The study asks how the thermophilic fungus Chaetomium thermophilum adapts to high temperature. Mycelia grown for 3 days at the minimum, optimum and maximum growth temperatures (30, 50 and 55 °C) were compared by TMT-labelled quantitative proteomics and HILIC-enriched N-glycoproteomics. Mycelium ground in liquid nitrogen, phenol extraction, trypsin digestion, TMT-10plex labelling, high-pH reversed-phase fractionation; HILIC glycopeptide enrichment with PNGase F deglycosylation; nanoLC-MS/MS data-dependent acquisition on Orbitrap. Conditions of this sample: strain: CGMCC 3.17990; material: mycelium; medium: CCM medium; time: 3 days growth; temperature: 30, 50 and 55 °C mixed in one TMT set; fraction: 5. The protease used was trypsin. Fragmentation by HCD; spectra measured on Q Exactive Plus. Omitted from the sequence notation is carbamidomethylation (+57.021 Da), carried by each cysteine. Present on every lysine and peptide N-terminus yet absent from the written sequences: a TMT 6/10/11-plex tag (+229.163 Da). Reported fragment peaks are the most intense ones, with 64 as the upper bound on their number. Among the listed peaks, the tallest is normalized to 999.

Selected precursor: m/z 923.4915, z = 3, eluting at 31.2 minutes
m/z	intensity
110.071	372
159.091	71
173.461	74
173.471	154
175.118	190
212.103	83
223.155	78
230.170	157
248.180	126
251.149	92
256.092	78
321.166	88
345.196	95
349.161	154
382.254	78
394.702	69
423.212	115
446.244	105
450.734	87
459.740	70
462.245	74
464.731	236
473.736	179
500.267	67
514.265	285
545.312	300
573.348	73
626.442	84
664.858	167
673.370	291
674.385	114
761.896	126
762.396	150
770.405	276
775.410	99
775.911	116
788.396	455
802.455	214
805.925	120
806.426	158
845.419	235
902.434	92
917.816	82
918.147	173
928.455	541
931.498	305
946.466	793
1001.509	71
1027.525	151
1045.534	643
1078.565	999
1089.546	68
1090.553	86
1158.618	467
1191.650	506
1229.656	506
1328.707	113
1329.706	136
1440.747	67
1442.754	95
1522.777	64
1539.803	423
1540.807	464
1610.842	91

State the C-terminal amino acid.
Residue: arginine (R).

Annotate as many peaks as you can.
y1 +R at 175.118; y4 +WVL at 573.348; y6 +QT at 802.455; y7 +E at 931.498; y8 +F at 1078.565; y9 +L at 1191.650; y10 +H at 1328.707; y10++ at 664.858; y11 +N at 1442.754; y12 +P at 1539.803; y12++ at 770.405; y13 +A at 1610.842; y13++ at 805.925; b1 +D at 345.196; b2 +T at 446.244; b3 +V at 545.312; b4 +Q at 673.370; b5 +D at 788.396; b6 +G at 845.419; b7 +T at 946.466; b8 +V at 1045.534; b9 +L at 1158.618; b10 +A at 1229.656; b12 +PN at 1440.747; y12-NH3 at 1522.777; y12-NH3++ at 761.896; b7-H2O at 928.455; b8-H2O at 1027.525; b18-H2O++ at 1089.546; precursor-NH3+++ at 917.816; internal-PN at 212.103; internal-HL-CO at 223.155; internal-HL at 251.149; internal-PNH at 349.161; internal-PNHL at 462.245; immonium H at 110.071; immonium W at 159.091; cleaved tag at 230.170; y12-NH3++ isotope at 762.396; y13++ isotope at 806.426; precursor-NH3+++ isotope at 918.147; y10 isotope at 1329.706; y12 isotope at 1540.807

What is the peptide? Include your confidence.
{"DTVQDGTVLAPNHLFEQTWVLR": "firm"}